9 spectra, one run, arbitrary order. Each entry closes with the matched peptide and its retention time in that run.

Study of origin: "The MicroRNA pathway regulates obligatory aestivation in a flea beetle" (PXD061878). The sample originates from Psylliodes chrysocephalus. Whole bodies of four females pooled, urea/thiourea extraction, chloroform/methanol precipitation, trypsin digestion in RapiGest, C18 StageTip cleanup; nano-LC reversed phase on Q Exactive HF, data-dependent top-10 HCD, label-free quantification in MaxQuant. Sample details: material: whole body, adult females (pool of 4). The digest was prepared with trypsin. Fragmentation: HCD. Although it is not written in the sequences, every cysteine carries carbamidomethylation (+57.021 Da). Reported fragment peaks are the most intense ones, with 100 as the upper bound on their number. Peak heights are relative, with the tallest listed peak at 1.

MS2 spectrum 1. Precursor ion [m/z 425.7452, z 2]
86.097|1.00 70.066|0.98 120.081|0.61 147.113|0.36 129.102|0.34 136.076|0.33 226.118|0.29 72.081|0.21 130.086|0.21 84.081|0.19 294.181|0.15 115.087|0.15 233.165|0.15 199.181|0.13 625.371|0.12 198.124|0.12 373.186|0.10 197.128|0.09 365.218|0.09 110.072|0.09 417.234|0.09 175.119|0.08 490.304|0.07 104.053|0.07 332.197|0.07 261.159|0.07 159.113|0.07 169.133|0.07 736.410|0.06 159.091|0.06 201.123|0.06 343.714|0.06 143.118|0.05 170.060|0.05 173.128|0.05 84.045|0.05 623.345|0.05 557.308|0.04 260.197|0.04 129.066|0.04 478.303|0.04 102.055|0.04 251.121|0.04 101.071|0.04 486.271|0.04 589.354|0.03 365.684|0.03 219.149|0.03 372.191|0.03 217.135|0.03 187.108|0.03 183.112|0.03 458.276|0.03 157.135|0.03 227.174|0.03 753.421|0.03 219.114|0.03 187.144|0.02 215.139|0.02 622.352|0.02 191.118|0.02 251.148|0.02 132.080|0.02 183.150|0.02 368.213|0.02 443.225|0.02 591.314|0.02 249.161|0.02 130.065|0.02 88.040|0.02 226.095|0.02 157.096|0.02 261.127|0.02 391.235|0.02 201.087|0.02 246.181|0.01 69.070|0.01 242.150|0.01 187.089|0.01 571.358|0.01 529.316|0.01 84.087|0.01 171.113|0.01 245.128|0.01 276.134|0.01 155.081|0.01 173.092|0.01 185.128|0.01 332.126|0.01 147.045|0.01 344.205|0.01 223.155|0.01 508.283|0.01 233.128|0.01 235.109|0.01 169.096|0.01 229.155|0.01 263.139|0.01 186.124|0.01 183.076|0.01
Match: PQFLAFK (almost certain)
Peak labels:
- y1, 147.113
- y2, 294.181
- y3, 365.218
- y4, 478.303
- y5, 625.371
- b2, 226.118
- b3, 373.186
- b4, 486.271
- b5, 557.308
- y1-H2O, 129.102
- y1-NH3, 130.086
- a2, 198.124
- a4, 458.276
- a5, 529.316
- parent-NH3 2+, 417.234
- internal LA-CO, 157.135
- internal LA, 185.128
- internal AF-CO, 191.118
- internal AF, 219.114
- internal FL-CO, 233.165
- internal FL, 261.159
- internal QF, 276.134
- internal FLA, 332.197
- immonium P, 70.066
- immonium Q-NH3, 84.045
- immonium K-NH3, 84.081
- immonium L/I, 86.097
- immonium Q, 101.071
- immonium F, 120.081
tR = 38.5 min

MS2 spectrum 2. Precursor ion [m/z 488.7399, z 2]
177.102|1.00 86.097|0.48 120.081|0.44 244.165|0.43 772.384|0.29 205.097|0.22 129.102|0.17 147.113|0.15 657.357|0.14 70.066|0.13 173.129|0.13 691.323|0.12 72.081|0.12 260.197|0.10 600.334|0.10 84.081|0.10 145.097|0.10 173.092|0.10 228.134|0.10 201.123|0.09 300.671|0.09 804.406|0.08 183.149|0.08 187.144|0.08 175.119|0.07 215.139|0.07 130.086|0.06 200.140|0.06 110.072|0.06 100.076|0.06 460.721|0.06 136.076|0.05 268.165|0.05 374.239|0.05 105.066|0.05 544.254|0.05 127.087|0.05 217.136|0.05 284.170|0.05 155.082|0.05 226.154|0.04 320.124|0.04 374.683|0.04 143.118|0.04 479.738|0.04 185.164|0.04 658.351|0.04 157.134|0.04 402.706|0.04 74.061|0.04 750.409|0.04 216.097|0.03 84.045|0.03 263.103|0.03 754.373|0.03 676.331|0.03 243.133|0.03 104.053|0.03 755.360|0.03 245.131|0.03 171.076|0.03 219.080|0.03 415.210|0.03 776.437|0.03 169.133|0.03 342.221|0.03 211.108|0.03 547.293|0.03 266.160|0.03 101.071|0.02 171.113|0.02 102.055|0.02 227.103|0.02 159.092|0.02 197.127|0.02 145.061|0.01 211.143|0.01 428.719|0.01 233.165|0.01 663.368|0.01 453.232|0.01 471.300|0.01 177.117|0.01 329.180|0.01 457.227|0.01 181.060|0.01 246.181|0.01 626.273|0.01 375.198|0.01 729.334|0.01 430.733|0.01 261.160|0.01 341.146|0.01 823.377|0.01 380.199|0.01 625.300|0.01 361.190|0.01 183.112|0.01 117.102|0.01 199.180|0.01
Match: GFN[Deamidated]GPENLK (almost certain)
Peak labels:
- y1, 147.113
- y2, 260.197
- y3, 374.239
- y5, 600.334
- y5 2+, 300.671
- y6, 657.357
- y6 2+, 329.180
- y7, 772.384
- b2, 205.097
- b3, 320.124
- y1-H2O, 129.102
- y1-NH3, 130.086
- y7-H2O, 754.373
- y7-NH3, 755.360
- a2, 177.102
- parent-H2O 2+, 479.738
- internal GP-CO, 127.087
- internal GP, 155.082
- internal NL-CO, 200.140
- internal PE, 227.103
- internal NL, 228.134
- internal FN[Deamidated], 263.103
- internal PEN, 341.146
- immonium P, 70.066
- immonium E-H2O, 84.045
- immonium K-NH3, 84.081
- immonium L/I, 86.097
- immonium E, 102.055
- immonium F, 120.081
tR = 23.4 min

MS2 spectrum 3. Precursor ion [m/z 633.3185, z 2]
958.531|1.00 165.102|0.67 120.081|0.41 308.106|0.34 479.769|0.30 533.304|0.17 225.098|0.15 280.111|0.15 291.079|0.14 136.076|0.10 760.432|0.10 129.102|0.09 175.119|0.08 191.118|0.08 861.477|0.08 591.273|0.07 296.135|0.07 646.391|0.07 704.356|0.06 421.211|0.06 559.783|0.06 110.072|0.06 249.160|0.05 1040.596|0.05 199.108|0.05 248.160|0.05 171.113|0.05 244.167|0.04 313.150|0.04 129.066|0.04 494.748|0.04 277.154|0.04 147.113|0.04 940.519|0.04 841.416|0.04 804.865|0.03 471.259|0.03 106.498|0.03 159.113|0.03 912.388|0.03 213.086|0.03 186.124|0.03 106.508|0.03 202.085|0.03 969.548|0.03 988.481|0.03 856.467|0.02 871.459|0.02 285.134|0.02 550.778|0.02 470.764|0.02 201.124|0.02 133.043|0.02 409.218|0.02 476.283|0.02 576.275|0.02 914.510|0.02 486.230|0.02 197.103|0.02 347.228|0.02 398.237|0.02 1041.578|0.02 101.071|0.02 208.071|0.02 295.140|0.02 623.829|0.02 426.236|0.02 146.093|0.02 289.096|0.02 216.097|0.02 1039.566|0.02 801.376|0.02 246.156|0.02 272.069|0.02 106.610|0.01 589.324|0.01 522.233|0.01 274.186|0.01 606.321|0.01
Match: FCPTNLGTTVR (almost certain)
Peak labels:
- y1, 175.119
- y2, 274.186
- y4, 476.283
- y5, 533.304
- y6, 646.391
- y7, 760.432
- y8, 861.477
- y9, 958.531
- y9 2+, 479.769
- y10 2+, 559.783
- b2, 308.106
- y9-H2O, 940.519
- y9-H2O 2+, 470.764
- y9-NH3 2+, 471.259
- y10-H2O 2+, 550.778
- a2, 280.111
- internal LG, 171.113
- internal PT, 199.108
- internal TV, 201.124
- internal TN, 216.097
- internal PTN-H2O, 295.140
- internal PTN, 313.150
- internal PTNL, 426.236
- immonium F, 120.081
- immonium C(cam), 133.043
tR = 30.7 min

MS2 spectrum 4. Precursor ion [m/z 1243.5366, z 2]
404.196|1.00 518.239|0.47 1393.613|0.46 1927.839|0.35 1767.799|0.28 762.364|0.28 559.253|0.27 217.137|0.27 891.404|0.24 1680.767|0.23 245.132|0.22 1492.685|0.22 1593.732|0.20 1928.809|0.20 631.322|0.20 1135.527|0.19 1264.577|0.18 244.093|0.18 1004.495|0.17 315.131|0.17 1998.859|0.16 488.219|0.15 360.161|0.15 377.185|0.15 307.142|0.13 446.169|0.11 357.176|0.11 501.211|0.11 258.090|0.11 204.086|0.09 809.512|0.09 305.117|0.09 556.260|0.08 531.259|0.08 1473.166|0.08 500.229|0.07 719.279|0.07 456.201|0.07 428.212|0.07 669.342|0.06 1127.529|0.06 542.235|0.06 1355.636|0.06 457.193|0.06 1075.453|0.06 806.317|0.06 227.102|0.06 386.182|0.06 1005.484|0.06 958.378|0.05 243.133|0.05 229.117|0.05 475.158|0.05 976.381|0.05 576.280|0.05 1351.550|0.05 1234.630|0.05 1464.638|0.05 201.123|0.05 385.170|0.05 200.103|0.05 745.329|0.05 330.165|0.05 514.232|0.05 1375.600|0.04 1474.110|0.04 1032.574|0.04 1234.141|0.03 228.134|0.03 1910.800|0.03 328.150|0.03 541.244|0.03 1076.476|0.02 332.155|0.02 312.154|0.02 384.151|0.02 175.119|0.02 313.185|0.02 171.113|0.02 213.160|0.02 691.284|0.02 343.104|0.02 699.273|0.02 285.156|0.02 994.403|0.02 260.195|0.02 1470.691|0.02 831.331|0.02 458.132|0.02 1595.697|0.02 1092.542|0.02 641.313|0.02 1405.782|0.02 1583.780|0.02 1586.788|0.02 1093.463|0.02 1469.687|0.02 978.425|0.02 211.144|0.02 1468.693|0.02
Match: MIDQACSSTVEEMLEMLNPCK (almost certain)
Peak labels:
- y2, 307.142
- y3, 404.196
- y4, 518.239
- y5, 631.322
- y6, 762.364
- y7, 891.404
- y8, 1004.495
- y9, 1135.527
- y10, 1264.577
- y11, 1393.613
- y12, 1492.685
- y13, 1593.732
- y14, 1680.767
- y15, 1767.799
- y16, 1927.839
- y17, 1998.859
- b2, 245.132
- b3, 360.161
- b4, 488.219
- b5, 559.253
- b6, 719.279
- b7, 806.317
- b9, 994.403
- b10, 1093.463
- b12, 1351.550
- b14, 1595.697
- y3-H2O, 386.182
- y4-H2O, 500.229
- y4-NH3, 501.211
- y6-NH3, 745.329
- y11-H2O, 1375.600
- y16-NH3, 1910.800
- b5-H2O, 541.244
- b5-NH3, 542.235
- b9-H2O, 976.381
- b10-H2O, 1075.453
- a2, 217.137
- a5, 531.259
- internal QA, 200.103
- internal TV, 201.123
- internal LN, 228.134
- internal ID, 229.117
- internal LE, 243.133
- internal DQ, 244.093
- internal PC, 258.090
- internal TVE-H2O, 312.154
- internal DQA, 315.131
- internal TVE, 330.165
- internal IDQ, 357.176
- internal IDQA, 428.212
- internal DQAC, 475.158
tR = 84.2 min

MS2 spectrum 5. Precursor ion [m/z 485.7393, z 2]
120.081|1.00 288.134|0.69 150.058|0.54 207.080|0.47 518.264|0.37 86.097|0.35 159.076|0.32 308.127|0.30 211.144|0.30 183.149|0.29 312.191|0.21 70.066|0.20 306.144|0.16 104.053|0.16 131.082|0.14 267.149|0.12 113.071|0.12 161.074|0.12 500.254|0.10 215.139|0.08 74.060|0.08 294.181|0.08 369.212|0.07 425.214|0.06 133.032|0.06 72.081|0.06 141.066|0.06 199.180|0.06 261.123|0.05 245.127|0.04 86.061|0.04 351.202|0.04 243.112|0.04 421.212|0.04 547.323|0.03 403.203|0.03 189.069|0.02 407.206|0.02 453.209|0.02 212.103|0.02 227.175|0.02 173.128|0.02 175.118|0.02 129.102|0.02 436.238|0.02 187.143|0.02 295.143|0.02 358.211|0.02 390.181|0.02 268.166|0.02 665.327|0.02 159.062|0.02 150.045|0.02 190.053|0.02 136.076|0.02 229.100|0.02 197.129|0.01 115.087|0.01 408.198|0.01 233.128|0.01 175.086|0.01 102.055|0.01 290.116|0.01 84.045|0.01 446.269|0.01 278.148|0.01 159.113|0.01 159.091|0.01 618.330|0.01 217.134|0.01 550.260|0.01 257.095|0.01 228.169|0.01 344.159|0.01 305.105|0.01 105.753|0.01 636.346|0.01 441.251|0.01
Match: GTFFPLTGM (almost certain)
Peak labels:
- y1, 150.058
- y2, 207.080
- y3, 308.127
- y4, 421.212
- y5, 518.264
- y6, 665.327
- b2, 159.076
- b3, 306.144
- b4, 453.209
- b5, 550.260
- y2-H2O, 189.069
- y3-H2O, 290.116
- y4-H2O, 403.203
- y5-H2O, 500.254
- b2-H2O, 141.066
- b3-H2O, 288.134
- a2, 131.082
- a3, 278.148
- internal PL-CO, 183.149
- internal LT-CO, 187.143
- internal LT-H2O, 197.129
- internal PL, 211.144
- internal LT, 215.139
- internal FP-CO, 217.134
- internal FP, 245.127
- internal FF-CO, 267.149
- internal PLT-H2O, 294.181
- internal FF, 295.143
- internal PLT, 312.191
- internal FPL, 358.211
- internal PLTG, 369.212
- immonium P, 70.066
- immonium T, 74.060
- immonium L/I, 86.097
- immonium M, 104.053
- immonium F, 120.081
tR = 80.5 min

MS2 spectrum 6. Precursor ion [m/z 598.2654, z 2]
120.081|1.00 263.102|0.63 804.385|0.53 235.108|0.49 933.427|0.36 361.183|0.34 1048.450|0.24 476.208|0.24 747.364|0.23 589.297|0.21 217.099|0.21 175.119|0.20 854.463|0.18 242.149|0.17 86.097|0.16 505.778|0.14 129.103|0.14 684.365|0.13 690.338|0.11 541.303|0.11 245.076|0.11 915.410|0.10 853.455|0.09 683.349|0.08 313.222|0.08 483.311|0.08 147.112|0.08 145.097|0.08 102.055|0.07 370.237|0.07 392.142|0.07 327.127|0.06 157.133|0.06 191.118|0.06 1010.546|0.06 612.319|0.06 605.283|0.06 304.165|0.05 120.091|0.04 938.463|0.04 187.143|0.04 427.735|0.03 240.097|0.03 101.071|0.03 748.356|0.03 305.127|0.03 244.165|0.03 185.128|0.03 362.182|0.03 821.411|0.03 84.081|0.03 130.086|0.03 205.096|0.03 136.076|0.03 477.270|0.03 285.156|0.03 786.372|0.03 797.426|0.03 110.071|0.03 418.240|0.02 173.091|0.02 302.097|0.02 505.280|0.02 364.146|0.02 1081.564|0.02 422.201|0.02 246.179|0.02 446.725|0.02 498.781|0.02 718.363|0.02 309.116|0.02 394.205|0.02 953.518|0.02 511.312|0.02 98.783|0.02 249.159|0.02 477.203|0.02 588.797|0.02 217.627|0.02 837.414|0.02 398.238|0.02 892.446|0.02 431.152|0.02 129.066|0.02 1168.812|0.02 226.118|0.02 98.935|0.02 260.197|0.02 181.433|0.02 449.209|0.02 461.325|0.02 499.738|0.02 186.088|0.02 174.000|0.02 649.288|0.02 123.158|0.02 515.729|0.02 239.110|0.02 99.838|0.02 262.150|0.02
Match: FDEGGTIDGER (almost certain)
Peak labels:
- y1, 175.119
- y2, 304.165
- y3, 361.183
- y4, 476.208
- y5, 589.297
- y6, 690.338
- y7, 747.364
- y8, 804.385
- y9, 933.427
- y10, 1048.450
- b2, 263.102
- b3, 392.142
- y8-H2O, 786.372
- y9-H2O, 915.410
- y10-H2O 2+, 515.729
- b4-H2O, 431.152
- a2, 235.108
- a3, 364.146
- internal DE, 245.076
- internal DEG, 302.097
- immonium L/I, 86.097
- immonium E, 102.055
- immonium F, 120.081
tR = 21.0 min

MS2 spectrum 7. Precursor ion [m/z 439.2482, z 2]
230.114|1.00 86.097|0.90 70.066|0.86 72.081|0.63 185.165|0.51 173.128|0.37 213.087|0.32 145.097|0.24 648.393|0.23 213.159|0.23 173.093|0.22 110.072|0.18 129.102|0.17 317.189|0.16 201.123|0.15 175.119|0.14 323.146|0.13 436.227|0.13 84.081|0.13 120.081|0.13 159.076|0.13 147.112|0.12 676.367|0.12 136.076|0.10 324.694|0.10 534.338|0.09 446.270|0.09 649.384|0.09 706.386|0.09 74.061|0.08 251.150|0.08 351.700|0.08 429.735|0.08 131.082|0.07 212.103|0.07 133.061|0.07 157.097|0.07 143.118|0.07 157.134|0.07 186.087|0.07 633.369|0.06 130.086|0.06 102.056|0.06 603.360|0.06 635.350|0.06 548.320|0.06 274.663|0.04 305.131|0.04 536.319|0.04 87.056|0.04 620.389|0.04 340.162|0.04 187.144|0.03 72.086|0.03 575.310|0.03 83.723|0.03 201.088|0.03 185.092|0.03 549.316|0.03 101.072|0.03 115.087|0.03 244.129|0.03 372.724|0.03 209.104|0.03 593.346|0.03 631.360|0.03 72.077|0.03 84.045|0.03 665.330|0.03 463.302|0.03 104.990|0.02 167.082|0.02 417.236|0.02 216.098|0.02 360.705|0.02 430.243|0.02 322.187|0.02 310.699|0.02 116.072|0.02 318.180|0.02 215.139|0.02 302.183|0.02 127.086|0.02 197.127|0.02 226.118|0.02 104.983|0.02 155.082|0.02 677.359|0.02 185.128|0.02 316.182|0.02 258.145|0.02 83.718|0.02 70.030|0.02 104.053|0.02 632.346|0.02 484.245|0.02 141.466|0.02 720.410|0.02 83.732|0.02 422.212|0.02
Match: VLIHANPN (highly likely)
Peak labels:
- y1, 133.061
- y2, 230.114
- y6, 665.330
- b2, 213.159
- b4, 463.302
- b5, 534.338
- b6 2+, 324.694
- y2-H2O, 212.103
- y2-NH3, 213.087
- b6-NH3, 631.360
- b6-NH3 2+, 316.182
- a2, 185.165
- parent-H2O 2+, 430.243
- internal AN, 186.087
- internal HA, 209.104
- internal IH, 251.150
- internal IHA, 322.187
- internal HAN, 323.146
- internal IHAN, 436.227
- immonium P, 70.066
- immonium V, 72.081
- immonium L/I, 86.097
- immonium N, 87.056
- immonium H, 110.072
tR = 18.6 min

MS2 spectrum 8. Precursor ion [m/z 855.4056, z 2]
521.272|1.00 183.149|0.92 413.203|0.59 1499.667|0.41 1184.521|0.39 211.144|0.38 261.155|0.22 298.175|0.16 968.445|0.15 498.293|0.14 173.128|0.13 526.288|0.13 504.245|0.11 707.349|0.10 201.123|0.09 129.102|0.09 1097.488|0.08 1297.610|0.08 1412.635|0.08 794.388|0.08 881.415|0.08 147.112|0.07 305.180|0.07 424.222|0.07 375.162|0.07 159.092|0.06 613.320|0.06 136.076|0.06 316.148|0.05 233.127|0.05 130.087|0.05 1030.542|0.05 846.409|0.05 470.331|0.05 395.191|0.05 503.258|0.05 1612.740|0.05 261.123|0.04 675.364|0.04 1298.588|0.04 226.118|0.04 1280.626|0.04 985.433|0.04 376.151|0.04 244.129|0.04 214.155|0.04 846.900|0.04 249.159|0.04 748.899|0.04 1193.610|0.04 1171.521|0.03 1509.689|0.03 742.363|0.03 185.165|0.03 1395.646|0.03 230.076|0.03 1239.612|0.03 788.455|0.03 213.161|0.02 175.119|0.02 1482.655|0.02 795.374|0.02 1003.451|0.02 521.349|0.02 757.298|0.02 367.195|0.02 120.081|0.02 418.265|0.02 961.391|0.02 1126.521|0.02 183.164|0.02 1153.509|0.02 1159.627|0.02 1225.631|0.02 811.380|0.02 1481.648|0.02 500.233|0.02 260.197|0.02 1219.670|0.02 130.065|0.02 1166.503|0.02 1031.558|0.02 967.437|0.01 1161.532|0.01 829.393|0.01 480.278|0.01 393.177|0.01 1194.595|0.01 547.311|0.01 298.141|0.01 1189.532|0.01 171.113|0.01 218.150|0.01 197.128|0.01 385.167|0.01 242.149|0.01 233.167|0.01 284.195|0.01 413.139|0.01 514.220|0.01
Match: PISDISESSSWPYNK (almost certain)
Peak labels:
- y1, 147.112
- y2, 261.155
- y3, 424.222
- y4, 521.272
- y5, 707.349
- y6, 794.388
- y7, 881.415
- y8, 968.445
- y9, 1097.488
- y10, 1184.521
- y11, 1297.610
- y12, 1412.635
- y13, 1499.667
- y14, 1612.740
- b2, 211.144
- b3, 298.175
- b4, 413.203
- b5, 526.288
- b6, 613.320
- b7, 742.363
- b8, 829.393
- b10, 1003.451
- b11, 1189.532
- y1-H2O, 129.102
- y1-NH3, 130.087
- y2-NH3, 244.129
- y4-H2O, 503.258
- y4-NH3, 504.245
- y10-H2O, 1166.503
- y13-H2O, 1481.648
- y13-NH3, 1482.655
- b4-H2O, 395.191
- b8-H2O, 811.380
- b10-H2O, 985.433
- b11-H2O, 1171.521
- a2, 183.149
- a5, 498.293
- parent-H2O 2+, 846.409
- parent-NH3 2+, 846.900
- internal IS-CO, 173.128
- internal IS, 201.123
- internal PY-CO, 233.127
- internal PY, 261.123
- internal ISD-H2O, 298.141
- internal ISD, 316.148
- immonium Y, 136.076
- immonium W, 159.092
tR = 42.3 min

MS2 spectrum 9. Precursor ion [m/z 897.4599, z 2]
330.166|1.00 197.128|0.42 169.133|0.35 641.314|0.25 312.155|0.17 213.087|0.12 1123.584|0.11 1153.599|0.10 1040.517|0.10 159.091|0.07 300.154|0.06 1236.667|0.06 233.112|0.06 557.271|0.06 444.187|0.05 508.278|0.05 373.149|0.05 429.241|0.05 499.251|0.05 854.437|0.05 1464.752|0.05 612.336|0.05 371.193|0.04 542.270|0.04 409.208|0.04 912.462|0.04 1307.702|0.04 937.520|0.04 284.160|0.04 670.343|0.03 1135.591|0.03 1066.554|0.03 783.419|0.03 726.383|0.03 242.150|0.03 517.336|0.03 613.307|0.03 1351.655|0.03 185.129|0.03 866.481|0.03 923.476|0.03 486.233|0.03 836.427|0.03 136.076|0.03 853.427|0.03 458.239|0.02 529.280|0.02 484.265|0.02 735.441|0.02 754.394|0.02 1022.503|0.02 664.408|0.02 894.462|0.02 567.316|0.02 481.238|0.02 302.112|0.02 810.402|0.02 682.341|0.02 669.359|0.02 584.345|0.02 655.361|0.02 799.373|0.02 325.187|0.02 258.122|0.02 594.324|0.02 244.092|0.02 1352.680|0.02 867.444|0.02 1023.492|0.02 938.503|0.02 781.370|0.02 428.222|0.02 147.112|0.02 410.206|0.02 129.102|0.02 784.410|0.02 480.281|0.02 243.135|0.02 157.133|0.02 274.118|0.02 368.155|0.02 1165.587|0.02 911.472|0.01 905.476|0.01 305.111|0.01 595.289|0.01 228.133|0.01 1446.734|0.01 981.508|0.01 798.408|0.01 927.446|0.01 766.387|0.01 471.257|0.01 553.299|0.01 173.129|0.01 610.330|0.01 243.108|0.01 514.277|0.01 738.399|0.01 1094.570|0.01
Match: GALEGALGGQWIPDVPVD (almost certain)
Peak labels:
- y2, 233.112
- y3, 330.166
- y4, 429.241
- y6, 641.314
- y7, 754.394
- b3, 242.150
- b4, 371.193
- b6, 499.251
- b7, 612.336
- b8, 669.359
- b9, 726.383
- b10, 854.437
- b11, 1040.517
- b12, 1153.599
- b15, 1464.752
- y3-H2O, 312.155
- b5-H2O, 410.206
- b6-H2O, 481.238
- b7-H2O, 594.324
- b10-H2O, 836.427
- b11-H2O, 1022.503
- b11-NH3, 1023.492
- b12-H2O, 1135.591
- b15-H2O, 1446.734
- a6, 471.257
- internal AL-CO, 157.133
- internal VP-CO, 169.133
- internal AL, 185.129
- internal VP, 197.128
- internal PD, 213.087
- internal LGG, 228.133
- internal GGQ, 243.108
- internal LE, 243.135
- internal LEG, 300.154
- internal PDVP, 409.208
- internal PDVPV, 508.278
- immonium W, 159.091
tR = 85.8 min